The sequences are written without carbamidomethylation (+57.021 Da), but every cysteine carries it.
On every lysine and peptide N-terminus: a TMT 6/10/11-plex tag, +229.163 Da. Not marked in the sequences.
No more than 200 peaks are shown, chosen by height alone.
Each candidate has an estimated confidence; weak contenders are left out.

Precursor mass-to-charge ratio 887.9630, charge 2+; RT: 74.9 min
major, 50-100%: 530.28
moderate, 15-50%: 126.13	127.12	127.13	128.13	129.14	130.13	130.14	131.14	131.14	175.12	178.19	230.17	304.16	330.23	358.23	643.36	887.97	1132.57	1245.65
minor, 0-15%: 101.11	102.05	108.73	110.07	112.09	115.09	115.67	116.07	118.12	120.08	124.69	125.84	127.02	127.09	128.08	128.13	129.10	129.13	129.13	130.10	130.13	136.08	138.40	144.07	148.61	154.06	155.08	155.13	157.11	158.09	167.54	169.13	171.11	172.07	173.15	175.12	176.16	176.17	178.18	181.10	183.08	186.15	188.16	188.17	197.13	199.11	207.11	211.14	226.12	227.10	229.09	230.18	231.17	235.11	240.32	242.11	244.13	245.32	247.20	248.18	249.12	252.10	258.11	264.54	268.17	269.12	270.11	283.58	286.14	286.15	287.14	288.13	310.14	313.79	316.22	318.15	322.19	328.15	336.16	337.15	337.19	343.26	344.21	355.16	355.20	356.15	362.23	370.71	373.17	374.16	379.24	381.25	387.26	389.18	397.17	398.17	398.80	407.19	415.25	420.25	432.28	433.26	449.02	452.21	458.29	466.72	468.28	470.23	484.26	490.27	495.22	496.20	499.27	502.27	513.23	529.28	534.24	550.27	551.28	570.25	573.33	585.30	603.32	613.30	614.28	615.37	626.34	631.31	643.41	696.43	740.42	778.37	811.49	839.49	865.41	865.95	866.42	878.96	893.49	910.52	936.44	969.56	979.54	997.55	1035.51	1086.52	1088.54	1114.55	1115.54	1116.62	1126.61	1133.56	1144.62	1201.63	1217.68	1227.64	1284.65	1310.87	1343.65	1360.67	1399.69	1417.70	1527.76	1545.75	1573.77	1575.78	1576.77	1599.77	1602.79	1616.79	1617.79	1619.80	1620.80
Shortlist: {"QGDLPVASFTPEER": "99%"}
Modified residues: only the fixed ones | Molecular formula: C75[13C]4H124N19[15N]O26 | Theoretical neutral mass: 1773.9100 Da | Precursor mass error: +0.8 ppm | Share of listed intensity explained: 73% | Bonds covered: 11 of 13 | Protein's organism: Homo sapiens | Residues the ladder does not order: T10-E12
Interpreted peaks:
y1 +R 175.12
y2 +E 304.16
y5 +TPE 631.31
y6 +F 778.37
y7 +S 865.41
y8 +A 936.44
y9 +V 1035.51
y10 +P 1132.57
y12 +DL 1360.67
y13 +G 1417.70
b1 +Q 358.23
b2 +G 415.25
b3 +D 530.28
b4 +L 643.36
b5 +P 740.42
b6 +V 839.49
b7 +A 910.52
b8 +S 997.55
b9 +F 1144.62
y1-H2O 157.11
y1-NH3 158.09
y2-H2O 286.15
y2-NH3 287.14
y4-NH3 513.23
y5-H2O 613.30
y5-NH3 614.28
y10-H2O 1114.55
y10-NH3 1115.54
y12-NH3 1343.65
y13-H2O 1399.69
b4-NH3 626.34
b7-NH3 893.49
b8-H2O 979.54
b9-H2O 1126.61
a1 330.23
a2 387.26
a4 615.37
a6 811.49
a8 969.56
a9 1116.62
parent-H2O 2+ 878.96
parent 2+ 887.97
internal PV-CO 169.13
internal VA 171.11
internal TP-H2O 181.10
internal PV 197.13
internal TP 199.11
internal SF-CO 207.11
internal LP 211.14
internal PE 227.10
internal SF 235.11
internal FT 249.12
internal PVA 268.17
internal GDL 286.14
internal TPE-H2O 310.14
internal SFT-H2O 318.15
internal TPE 328.15
internal SFT 336.16
internal PVAS 355.20
internal PEE 356.15
internal LPVA 381.25
internal ASFT 407.19
internal PVASF 502.27
internal PVASFT 603.32
imm. E 102.05
imm. R-NH3 112.09
imm. F 120.08
tag ion 230.17
tag reporter 126.13
tag reporter 127.12
tag reporter 127.13
tag reporter 128.13
tag reporter 128.13
tag reporter 129.13
tag reporter 129.13
tag reporter 129.14
tag reporter 130.13
tag reporter 130.13
tag reporter 130.14
tag reporter 131.14
tag reporter 131.14
tag ion M+1 231.17
y10 M+1 1133.56

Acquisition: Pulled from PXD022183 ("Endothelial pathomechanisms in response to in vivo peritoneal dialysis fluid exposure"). Species of origin: Homo sapiens. Digested with trypsin. The fragmentation method was HCD, and the measurements were made on Q Exactive.